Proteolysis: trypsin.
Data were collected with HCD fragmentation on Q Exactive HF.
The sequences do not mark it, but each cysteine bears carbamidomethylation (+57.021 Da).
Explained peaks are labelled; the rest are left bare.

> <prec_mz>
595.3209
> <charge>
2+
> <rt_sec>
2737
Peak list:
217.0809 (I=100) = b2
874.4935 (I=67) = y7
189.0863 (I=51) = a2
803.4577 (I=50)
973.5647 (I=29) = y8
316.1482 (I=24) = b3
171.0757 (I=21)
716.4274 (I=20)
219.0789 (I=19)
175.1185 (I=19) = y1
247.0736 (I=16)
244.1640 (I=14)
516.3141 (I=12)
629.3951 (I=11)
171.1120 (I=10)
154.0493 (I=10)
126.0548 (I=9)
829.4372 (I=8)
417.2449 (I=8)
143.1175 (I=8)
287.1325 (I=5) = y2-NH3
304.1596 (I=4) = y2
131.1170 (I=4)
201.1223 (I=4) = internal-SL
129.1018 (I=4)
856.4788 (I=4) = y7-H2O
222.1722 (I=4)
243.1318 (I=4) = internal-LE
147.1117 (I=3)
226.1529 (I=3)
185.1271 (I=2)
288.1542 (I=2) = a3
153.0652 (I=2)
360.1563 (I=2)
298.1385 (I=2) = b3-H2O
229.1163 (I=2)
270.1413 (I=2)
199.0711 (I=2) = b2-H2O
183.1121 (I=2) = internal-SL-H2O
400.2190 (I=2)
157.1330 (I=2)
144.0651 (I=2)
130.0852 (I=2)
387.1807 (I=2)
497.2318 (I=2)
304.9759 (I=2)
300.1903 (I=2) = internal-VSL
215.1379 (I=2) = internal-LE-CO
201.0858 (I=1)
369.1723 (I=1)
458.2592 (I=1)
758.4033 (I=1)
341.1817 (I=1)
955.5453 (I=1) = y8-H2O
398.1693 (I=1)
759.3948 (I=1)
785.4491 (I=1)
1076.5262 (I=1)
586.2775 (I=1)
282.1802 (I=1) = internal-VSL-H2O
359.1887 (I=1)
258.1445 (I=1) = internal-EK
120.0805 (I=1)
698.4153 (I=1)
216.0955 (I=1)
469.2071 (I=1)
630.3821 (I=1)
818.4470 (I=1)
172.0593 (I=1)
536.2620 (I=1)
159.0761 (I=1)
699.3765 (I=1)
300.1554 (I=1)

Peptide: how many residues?
10 residues long.

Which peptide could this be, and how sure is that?
ESVSLLEKER 85% / anything else 15%

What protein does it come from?
Early endosome antigen 1 (Eea1, Q8BL66), residues 537 to 546.

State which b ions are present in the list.
b2 and b3.